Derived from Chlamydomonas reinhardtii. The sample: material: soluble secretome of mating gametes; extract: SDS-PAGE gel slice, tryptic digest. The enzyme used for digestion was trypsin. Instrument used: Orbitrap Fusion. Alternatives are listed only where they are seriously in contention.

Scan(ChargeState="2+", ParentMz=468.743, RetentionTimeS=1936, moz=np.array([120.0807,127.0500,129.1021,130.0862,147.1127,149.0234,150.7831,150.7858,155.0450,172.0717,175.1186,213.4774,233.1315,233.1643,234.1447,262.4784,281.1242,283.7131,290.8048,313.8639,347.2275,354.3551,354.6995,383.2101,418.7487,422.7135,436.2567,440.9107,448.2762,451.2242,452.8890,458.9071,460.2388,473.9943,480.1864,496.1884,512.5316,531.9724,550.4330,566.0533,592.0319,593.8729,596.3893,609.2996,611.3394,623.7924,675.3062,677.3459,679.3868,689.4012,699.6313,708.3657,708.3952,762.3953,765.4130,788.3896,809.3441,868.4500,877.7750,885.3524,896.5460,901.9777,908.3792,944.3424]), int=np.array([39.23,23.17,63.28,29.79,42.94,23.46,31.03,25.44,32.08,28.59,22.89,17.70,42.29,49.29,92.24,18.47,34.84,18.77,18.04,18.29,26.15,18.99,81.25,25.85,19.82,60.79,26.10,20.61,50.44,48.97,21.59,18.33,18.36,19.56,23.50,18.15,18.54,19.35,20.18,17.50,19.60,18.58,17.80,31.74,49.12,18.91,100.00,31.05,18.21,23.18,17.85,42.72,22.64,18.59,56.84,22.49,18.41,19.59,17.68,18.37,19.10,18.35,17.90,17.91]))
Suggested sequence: GNGPYTISK
Estimated confidence: 99%
Elemental formula: C41H65N11O14
Monoisotopic mass: 935.4712 Da
Intensity explained: 32%
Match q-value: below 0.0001
Source protein: Fungal lipase-type domain-containing protein (CHLRE_09g390615v5, A0A2K3DE56)
Taxon: Chlamydomonas reinhardtii
Order taken from the database: G1-N2
Fragment annotation: y1-H2O (129.1021), y1-NH3 (130.0862), y1 (147.1127), b2-NH3 (155.0450), b2 (172.0717), y2 (234.1447), y3 (347.2275), y6^2+ (354.6995), y7^2+ (383.2101), y4 (448.2762), y5 (611.3394), y6 (708.3952), y7 (765.4130)